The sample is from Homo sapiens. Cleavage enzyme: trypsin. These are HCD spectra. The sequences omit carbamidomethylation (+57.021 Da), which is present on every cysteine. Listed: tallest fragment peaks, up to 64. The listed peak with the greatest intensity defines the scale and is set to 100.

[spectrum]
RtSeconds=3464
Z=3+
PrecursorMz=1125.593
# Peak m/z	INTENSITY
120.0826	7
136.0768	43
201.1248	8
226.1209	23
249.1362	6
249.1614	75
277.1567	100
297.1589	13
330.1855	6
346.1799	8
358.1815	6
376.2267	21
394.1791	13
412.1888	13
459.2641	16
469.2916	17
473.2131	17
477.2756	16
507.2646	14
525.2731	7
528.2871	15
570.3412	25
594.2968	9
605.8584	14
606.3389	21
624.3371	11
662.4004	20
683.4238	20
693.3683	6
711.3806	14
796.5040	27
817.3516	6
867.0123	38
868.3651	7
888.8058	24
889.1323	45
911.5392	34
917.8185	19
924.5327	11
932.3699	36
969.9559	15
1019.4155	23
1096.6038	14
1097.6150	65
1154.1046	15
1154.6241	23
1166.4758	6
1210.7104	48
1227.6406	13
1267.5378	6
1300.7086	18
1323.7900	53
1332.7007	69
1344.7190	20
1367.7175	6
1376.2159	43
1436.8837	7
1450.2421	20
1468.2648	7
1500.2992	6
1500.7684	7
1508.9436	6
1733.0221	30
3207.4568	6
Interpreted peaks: Imm-F (120.0826), Imm-Y (136.0768), int. VT (201.1248), int. PQ (226.1209), a2+ (249.1614), b2+ (277.1567), int. PQA (297.1589), int. PLM(ox) (358.1815), b3+ (376.2267), int. DPQA (412.1888), b4-H2O+ (459.2641), y4+ (469.2916), int. PLM(ox)D (473.2131), b4+ (477.2756), int. IIWD (528.2871), y5+ (570.3412), y10++ (605.8584), b5-H2O+ (606.3389), b5+ (624.3371), y11++ (662.4004), y6+ (683.4238), b6-H2O+ (693.3683), b6+ (711.3806), y7+ (796.5040), y15++ (867.0123), y8+ (911.5392), y16++ (924.5327), y19++ (1096.6038), y9+ (1097.6150), y20++ (1154.1046), y10+ (1210.7104), y21++ (1227.6406), y23-CH4SO++ (1300.7086), y11+ (1323.7900), y23++ (1332.7007), y24-NH3++ (1367.7175), y24++ (1376.2159), y12+ (1436.8837), y26++ (1500.2992), y15+ (1733.0221)
Peptide: YLVTFSPLM(ox)DTQDDPQAIIIWDILTGHKK
Confidence: 0.99
Calculated monoisotopic mass: 3373.7268 Da; Protein's organism: Homo sapiens; Residues whose order the peaks leave open: Y1-L2, P7-L8, T11-D13, P15-A17, G26-K29